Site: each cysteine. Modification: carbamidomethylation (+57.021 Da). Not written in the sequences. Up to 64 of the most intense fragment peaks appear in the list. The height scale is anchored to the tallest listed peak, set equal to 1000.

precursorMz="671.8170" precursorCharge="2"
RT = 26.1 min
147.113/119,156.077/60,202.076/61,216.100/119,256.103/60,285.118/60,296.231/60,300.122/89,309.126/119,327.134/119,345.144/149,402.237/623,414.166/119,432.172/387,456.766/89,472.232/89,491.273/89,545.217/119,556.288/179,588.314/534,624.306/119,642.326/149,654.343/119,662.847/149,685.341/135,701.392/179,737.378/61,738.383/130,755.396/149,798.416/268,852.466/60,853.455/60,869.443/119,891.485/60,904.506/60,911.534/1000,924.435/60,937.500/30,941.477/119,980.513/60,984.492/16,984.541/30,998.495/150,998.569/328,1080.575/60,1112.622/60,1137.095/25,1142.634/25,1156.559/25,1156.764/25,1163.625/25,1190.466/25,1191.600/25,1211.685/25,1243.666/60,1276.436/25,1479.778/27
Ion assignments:
556.29	y_4+
685.34	y_5+ +E
798.42	y_6+ +I
869.44	y_7+ +A
998.50	y_8+ +E
1156.56	y_10+ +SA
345.14	b_4+
545.22	b_6+ +EA
327.13	b_4-H2O+
Sequence: ADSAEAIEFFSR, near certain
Mass error: -0.5 ppm
Share of listed intensity explained: 17%
Bonds covered: 6 of 11
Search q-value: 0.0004
Neutral mass: 1341.619 Da
Residues whose order the peaks leave open: A1-D2, S3-A4, F9-R12

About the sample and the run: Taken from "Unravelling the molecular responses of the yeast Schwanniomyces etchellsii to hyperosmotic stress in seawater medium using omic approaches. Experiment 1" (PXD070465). Sample conditions: organism: Schwanniomyces etchellsii; strain: CECT 11406; material: yeast cells. Digest: trypsin. Instrument used: TripleTOF 6600+.